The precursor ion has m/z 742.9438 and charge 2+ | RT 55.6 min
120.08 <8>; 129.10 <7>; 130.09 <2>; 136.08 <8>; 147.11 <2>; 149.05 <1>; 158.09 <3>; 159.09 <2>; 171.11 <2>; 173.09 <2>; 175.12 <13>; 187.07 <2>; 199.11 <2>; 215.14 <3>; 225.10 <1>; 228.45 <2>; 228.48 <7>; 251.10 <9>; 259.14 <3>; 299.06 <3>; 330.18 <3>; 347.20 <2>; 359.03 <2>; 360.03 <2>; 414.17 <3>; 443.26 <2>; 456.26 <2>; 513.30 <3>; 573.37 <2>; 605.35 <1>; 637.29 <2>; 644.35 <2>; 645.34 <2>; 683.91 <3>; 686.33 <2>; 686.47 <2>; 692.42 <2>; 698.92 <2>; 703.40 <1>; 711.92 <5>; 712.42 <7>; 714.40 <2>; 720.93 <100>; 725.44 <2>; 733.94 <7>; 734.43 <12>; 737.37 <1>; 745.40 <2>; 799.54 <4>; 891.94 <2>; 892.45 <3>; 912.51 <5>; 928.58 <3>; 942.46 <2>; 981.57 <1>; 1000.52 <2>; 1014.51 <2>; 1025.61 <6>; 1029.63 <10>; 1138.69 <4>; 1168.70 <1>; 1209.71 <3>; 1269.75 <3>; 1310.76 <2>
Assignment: TPTRTEIIILATR (confident)
Modifications: none
Precursor error: +0.6 ppm
Matched intensity: 33%
Bonds covered: 10 of 12
Source protein: Small ribosomal subunit protein uS3 (RPS3, P23396)
Specificity: one end was not made by the enzyme
Identified fragments:
ion	m/z
y(1)-NH3	158.09
a(2)	171.11
y(1)	175.12
b(2)	199.11
y(2)-NH3	259.14
y(3)-NH3	330.18
y(3)	347.20
y(4)-NH3	443.26
b(4)	456.26
b(9)²⁺	513.30
y(5)	573.37
y(12)-NH3²⁺	683.91
b(6)	686.33
y(12)²⁺	692.42
p-H2O²⁺	733.94
p-NH3²⁺	734.43
y(7)	799.54
b(8)	912.51
y(8)	928.58
b(9)	1025.61
y(9)	1029.63
b(10)	1138.69
y(10)-NH3	1168.70
b(11)	1209.71
y(11)-NH3	1269.75
b(12)	1310.76

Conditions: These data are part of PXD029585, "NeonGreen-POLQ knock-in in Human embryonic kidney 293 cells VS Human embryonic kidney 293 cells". The sample was sourced from Homo sapiens. The enzyme used for digestion was trypsin. The fragmentation method was HCD, and the measurements were made on Orbitrap Exploris 480.